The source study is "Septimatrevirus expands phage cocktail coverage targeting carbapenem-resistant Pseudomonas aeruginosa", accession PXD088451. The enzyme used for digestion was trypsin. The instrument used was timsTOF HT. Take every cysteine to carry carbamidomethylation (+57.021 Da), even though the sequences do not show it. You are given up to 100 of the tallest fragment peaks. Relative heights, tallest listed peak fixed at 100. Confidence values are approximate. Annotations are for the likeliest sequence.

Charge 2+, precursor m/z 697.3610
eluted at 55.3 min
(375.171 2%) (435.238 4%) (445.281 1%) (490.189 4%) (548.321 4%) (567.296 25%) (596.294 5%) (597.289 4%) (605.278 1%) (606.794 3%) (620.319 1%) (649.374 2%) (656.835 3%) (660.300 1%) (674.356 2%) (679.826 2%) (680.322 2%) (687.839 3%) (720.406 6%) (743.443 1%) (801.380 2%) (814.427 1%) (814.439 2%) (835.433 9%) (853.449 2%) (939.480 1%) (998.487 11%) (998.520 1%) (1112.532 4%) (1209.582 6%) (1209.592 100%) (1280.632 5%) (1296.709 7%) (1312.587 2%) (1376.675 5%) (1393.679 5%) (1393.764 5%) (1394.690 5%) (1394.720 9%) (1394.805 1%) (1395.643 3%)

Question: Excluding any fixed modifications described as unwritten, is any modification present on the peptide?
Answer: No modification to report.

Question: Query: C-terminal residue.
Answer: Arginine (R).

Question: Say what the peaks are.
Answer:
- y3, 435.238
- y4, 548.321
- y10-H2O++, 596.294
- y5, 649.374
- y6, 720.406
- y7, 835.433
- y9, 1112.532
- y10, 1209.592
- y11, 1280.632

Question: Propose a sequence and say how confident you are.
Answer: LAPNYDATLYPR 0.99

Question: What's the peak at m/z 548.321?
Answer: The peak at m/z 548.321 is assigned to y4, which represents the last 4 residues (LYPR), charge 1+.

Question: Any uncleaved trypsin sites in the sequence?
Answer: None.

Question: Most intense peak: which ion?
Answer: m/z: 1209.592 | Ion: y10 | Description: the last 10 residues (PNYDATLYPR), charge 1+

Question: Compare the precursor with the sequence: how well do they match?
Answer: The mass error is +2.6 ppm, as the calculated m/z is 697.3592.